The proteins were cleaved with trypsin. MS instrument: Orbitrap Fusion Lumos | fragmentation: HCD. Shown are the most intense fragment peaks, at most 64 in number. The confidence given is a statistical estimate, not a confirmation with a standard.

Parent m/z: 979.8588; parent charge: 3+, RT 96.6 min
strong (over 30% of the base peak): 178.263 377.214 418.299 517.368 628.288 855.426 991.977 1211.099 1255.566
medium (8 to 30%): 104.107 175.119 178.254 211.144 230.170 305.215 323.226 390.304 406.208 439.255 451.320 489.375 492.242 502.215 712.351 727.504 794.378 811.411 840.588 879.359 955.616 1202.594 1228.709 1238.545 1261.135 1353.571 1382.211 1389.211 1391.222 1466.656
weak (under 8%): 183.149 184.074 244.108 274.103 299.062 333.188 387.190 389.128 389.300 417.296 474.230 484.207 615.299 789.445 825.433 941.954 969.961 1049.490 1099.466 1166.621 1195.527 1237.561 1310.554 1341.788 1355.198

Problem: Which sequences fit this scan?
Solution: (tmtpro)-LVPLLDTGDIIIDGGNSEYRDTTR
Posterior probability: 0.99

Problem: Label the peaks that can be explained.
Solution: 175.119 = y1, 377.214 = y3, 492.242 = y4, 811.411 = y6, 406.208 = y6²⁺, 1255.566 = y11, 628.288 = y11²⁺, 855.426 = y15²⁺, 991.977 = y18²⁺, 1049.490 = y19²⁺, 1211.099 = y22²⁺, 418.299 = b1, 517.368 = b2, 727.504 = b4, 840.588 = b5, 955.616 = b6, 1228.709 = b9, 1341.788 = b10, 474.230 = y4-H2O, 794.378 = y6-NH3, 1237.561 = y11-H2O, 1238.545 = y11-NH3, 1353.571 = y12-NH3, 1466.656 = y13-NH3, 1202.594 = y22-NH3²⁺, 390.304 = a1, 489.375 = a2, 183.149 = internal PL-CO, 211.144 = internal PL, 274.103 = internal DTG, 387.190 = internal LDTG, 389.128 = internal DTGD, 439.255 = internal PLLD, 305.215 = whole tag

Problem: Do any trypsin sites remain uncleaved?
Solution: The chain stayed uncut after R20, which makes 1.

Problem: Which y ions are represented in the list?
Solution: y1, y3, y4, y6, y11, y15, y18, y19 and y22.

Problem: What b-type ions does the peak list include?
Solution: b1, b2, b4, b5, b6, b9 and b10.

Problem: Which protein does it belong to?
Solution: 6-phosphogluconate dehydrogenase, decarboxylating (Pgd, Q9DCD0), residues 88 to 111.